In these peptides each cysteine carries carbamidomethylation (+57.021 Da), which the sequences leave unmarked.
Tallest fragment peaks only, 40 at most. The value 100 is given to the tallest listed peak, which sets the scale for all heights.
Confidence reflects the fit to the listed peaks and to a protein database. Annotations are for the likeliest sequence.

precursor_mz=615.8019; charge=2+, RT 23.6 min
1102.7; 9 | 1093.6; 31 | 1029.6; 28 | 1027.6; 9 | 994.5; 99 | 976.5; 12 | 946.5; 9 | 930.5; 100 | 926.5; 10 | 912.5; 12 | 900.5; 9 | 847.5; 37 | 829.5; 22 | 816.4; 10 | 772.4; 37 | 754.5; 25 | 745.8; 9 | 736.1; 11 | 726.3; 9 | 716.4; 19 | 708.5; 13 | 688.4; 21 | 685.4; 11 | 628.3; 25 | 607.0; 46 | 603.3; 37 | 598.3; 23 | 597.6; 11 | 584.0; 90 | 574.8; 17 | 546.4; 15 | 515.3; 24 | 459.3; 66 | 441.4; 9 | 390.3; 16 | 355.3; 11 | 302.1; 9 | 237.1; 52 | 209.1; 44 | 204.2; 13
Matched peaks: 204.2 y(2)+, 459.3 y(5)+, 546.4 y(6)+, 603.3 y(7)+, 302.1 y(7)++, 716.4 y(8)+, 847.5 y(9)+, 994.5 y(10)+, 1093.6 y(11)+, 237.1 b(2)+, 515.3 b(4)+, 628.3 b(5)+, 685.4 b(6)+, 772.4 b(7)+, 926.5 b(9)+, 1027.6 b(10)+, 441.4 y(5)-H2O+, 829.5 y(9)-H2O+, 976.5 y(10)-H2O+, 754.5 b(7)-H2O+, 209.1 a(2)+, 607.0 prec-H2O++
Best candidate: HVM(ox)MIGSPGTGK
Match confidence: fairly confident, 90%
Alternative assignments: HVMM(ox)IGSPGTGK - doubtful, 5%
Localization is not certain.
PTMs: oxidation on M3
Calculated monoisotopic mass: 1229.5897 Da
Error: -0.3 ppm
Intensity explained: 61%
Bond coverage: 9 of 11
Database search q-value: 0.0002
Order not shown by the fragments: P8-G9, G11-K12

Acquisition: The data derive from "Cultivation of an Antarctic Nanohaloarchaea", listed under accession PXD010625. Experimental condition: run type: fraction series; organism: Candidatus Nanohaloarchaeum antarcticus with Halorubrum lacusprofundi (enrichment co-culture); material: cells (whole cell protein extract); extract: SDS-PAGE gel slice, in-gel trypsin digest; fraction: gel slice 95-175 kDa. Enzymatic digestion was performed using trypsin. Run on Orbitrap Fusion Lumos. Expect fragment mass errors of up to 0.5 m/z.